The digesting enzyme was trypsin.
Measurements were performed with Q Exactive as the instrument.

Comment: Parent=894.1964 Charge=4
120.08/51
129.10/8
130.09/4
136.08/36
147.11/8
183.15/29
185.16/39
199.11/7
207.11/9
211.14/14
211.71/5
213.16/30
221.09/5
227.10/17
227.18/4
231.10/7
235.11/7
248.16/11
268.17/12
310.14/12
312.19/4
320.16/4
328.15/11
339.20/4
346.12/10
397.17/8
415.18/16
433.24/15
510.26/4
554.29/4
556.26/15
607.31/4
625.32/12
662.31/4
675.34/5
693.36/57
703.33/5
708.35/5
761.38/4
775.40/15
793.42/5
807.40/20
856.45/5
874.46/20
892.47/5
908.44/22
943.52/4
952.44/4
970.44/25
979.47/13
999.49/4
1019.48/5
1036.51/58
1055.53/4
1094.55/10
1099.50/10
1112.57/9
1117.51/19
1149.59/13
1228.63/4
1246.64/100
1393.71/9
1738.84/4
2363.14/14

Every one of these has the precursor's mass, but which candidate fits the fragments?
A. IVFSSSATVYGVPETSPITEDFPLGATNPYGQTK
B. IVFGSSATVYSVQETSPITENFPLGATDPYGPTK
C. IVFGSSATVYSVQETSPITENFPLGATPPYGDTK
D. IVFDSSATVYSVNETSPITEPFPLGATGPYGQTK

A: IVFSSSATVYGVPETSPITEDFPLGATNPYGQTK.

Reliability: high, 99%
Labelled peaks: 120.08 is F immonium | 129.10 is y1-H2O | 130.09 is y1-NH3 | 136.08 is Y immonium | 147.11 is y1 | 183.15 is int PI-CO | 185.16 is a2 | 199.11 is int PE-CO | 207.11 is int FS-CO | 211.14 is int PI | 213.16 is b2 | 221.09 is int YG | 227.10 is int PE | 231.10 is int ET | 235.11 is int FS | 248.16 is y2 | 268.17 is int PLG | 310.14 is int PET-H2O | 312.19 is int PIT | 320.16 is int VYG | 328.15 is int PET | 339.20 is int PLGA | 346.12 is int TED | 415.18 is int PETS | 433.24 is y4 | 554.29 is int PLGATN | 556.26 is int PITED | 625.32 is int PETSPI | 675.34 is y6-H2O | 693.36 is y6 | 703.33 is int PITEDF | 775.40 is b8-H2O | 793.42 is b8 | 807.40 is y7 | 874.46 is b9-H2O | 892.47 is b9 | 908.44 is y8 | 979.47 is y9 | 1019.48 is y10-NH3 | 1036.51 is y10 | 1055.53 is b10 | 1094.55 is b11-H2O | 1112.57 is b11 | 1149.59 is y11 | 1228.63 is y12-H2O | 1246.64 is y12 | 1393.71 is y13 | 1738.84 is y16 | 2363.14 is y22